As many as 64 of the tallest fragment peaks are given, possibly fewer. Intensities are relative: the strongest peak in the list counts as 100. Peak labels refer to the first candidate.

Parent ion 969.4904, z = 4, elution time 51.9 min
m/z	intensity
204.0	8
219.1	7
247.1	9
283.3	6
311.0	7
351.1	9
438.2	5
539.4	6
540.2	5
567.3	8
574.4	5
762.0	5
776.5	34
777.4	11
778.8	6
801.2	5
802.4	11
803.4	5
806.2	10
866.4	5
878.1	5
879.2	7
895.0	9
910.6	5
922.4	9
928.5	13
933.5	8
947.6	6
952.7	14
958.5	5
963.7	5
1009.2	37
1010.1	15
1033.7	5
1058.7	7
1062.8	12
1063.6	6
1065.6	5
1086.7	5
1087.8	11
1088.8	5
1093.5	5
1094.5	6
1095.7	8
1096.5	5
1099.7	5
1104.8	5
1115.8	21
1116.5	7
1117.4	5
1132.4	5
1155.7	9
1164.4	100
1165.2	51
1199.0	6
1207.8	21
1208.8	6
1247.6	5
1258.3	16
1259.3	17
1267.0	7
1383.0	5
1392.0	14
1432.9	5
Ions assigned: 204.0 y2 +GK | 567.3 y5 +YAE | 947.6 y9 | 1432.9 y13 | 895.0 y16^2 +QEV | 952.7 y17^2 +D | 1009.2 y18^2 +L | 1058.7 y19^2 +V | 1115.8 y21^2 +GG | 1164.4 y22^2 +P | 776.5 y22^3 | 1207.8 y23^2 +S | 1258.3 y24^2 +T | 1392.0 y27^2 +PGL | 928.5 y27^3 | 247.1 b2 +FV | 802.4 b8 | 933.5 b9 +M | 1093.5 b10 +C[Carbamidomethyl] | 1247.6 b12 +PG | 922.4 y27-H2O^3 | 219.1 a2 | 803.4 b8 13C
Candidates:
  FVLSGANIMC[Carbamidomethyl]PGLTSPGGVLDQEVEAERPVAIYAEGK	0.99
Molecular formula: C170H272N44O55S2 | Theoretical neutral mass: 3873.9281 Da | Share of listed intensity explained: 54% | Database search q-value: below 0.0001 | Measured neutral mass: 3873.932 Da | Stretches of unproven order: F1-V2, L3-I8, P11-G12, Q22-V24, E25-R28, P29-I32, Y33-E35, G36-K37

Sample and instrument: The sample material stems from Arabidopsis thaliana. The study asks how CLE45 peptide signalling through the receptor kinase BAM3 regulates its downstream effector MAKR5 in Arabidopsis vascular development. MAKR5-GFP was immunoprecipitated from wild-type or bam3-2 backgrounds after mock or CLE45 treatment in three experiments (roots, seedlings, VISUAL-assay cotyledons). Interactors and MAKR5 phosphorylation were analysed by LC-MS/MS. Sample details: treatment: CLE45 peptide; material: roots; dose: 20 nM; time: 3 h treatment; extract: anti-GFP immunoprecipitate, gel lane 15-250 kDa. The proteins underwent trypsin digestion. Measurements were performed with Orbitrap Fusion as the instrument. Low-resolution MS/MS; allow 0.5 m/z on fragment masses.